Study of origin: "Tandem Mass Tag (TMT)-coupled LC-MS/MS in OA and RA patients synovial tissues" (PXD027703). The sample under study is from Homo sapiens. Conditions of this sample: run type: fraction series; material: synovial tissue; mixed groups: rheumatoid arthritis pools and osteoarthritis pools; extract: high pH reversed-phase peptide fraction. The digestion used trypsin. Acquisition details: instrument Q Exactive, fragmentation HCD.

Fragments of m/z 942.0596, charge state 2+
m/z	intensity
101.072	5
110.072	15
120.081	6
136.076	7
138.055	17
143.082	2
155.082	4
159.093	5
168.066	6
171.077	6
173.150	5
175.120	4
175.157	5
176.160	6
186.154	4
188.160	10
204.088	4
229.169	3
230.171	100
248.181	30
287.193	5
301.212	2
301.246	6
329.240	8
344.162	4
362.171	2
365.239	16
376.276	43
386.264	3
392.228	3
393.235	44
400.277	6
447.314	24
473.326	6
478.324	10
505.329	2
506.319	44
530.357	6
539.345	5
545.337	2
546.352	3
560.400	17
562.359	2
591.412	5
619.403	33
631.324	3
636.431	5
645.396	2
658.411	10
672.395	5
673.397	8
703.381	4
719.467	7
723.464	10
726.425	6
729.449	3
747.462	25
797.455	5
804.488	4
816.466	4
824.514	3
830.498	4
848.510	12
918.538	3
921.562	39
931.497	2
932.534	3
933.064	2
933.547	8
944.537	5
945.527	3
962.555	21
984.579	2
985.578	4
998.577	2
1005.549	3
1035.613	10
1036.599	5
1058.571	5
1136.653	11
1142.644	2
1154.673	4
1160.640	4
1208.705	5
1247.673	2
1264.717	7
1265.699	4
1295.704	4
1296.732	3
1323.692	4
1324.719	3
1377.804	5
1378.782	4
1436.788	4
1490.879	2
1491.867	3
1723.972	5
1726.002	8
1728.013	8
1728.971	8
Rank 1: (tmt)-YLLQTNPTYLAK(tmt) (confident, 99%)
Modifications: a TMT 6/10/11-plex tag on the N-terminus and a TMT 6/10/11-plex tag on K12; Elemental formula: C83[13C]8H145N17[15N]2O23; Calculated monoisotopic mass: 1882.0970 Da; Bond coverage: 11 of 11; Organism: Homo sapiens; Residues whose order the peaks leave open: none
Peak annotations: 101.072 immonium Q, 136.076 immonium Y, 230.171 cleaved tag, 344.162 PTY-H2O internal, 362.171 PTY internal, 365.239 a1, 376.276 y1, 393.235 b1, 447.314 y2, 478.324 a2, 506.319 b2, 560.400 y3, 591.412 a3, 619.403 b3, 719.467 a4, 723.464 y4, 729.449 b4-H2O, 747.462 b4, 824.514 y5, 830.498 b5-H2O, 848.510 b5, 921.562 y6, 933.547 precursor-NH3++, 944.537 b6-H2O, 945.527 b6-NH3, 962.555 b6, 1035.613 y7, 1136.653 y8, 1142.644 b8-H2O, 1264.717 y9, 1377.804 y10, 1436.788 b10, 1490.879 y11